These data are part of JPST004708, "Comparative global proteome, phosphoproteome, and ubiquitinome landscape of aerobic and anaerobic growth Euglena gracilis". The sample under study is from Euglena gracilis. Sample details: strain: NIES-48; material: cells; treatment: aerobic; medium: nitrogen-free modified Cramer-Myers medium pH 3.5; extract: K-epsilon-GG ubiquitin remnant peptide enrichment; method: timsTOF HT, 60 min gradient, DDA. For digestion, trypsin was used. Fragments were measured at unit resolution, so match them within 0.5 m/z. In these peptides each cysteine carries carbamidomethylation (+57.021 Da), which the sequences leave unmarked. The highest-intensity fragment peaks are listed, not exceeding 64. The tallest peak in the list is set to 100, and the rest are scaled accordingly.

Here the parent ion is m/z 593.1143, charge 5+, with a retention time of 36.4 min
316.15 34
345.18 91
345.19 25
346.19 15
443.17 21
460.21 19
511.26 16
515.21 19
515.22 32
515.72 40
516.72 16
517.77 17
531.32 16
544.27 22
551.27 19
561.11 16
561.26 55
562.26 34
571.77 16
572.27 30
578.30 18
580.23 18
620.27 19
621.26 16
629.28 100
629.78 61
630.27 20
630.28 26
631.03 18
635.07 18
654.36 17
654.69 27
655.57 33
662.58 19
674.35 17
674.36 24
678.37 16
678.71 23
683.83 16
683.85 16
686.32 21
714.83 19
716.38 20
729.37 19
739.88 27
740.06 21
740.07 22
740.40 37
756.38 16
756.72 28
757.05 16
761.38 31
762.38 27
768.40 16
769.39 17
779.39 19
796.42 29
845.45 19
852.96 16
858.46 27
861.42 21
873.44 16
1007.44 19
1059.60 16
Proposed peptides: {"HLM[Oxidation]PTRYNIDLGAEFKGKISITDPTK": 0.90}
Elemental formula: C132H213N35O40S
Matched intensity: 33%
Bonds covered: 11 of 25
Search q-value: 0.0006
Fragment annotation:
m/z 345.18: y3
m/z 460.21: y4
m/z 561.26: y5
m/z 674.36: y6
m/z 761.38: y7
m/z 1059.60: y10
m/z 768.40: y14^2
m/z 796.42: y15^2
m/z 852.96: y16^2
m/z 515.72: b8^2
m/z 572.27: b9^2
m/z 629.28: b10^2
m/z 443.17: y4-NH3
m/z 544.27: y5-NH3
m/z 578.30: b5-H2O